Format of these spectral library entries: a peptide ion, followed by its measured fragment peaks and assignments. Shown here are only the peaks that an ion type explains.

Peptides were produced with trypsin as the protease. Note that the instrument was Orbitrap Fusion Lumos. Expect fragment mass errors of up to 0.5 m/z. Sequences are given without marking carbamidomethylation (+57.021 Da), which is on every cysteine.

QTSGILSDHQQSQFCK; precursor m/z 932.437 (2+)
110.0 17 immonium H
120.1 20 immonium F
130.2 21 y1-NH3
147.2 12 y1
230.2 69 b2
299.1 13 b3-H2O
307.2 100 y2
356.2 16 b4-H2O
357.1 36 b4-NH3
374.1 36 b4
459.3 20 a5
487.3 24 b5
598.3 12 b11²⁺
689.6 22 y11²⁺
797.2 25 y6
802.5 28 b8
923.5 15 parent-H2O²⁺
925.3 13 y7
ID confidence: confident, 99%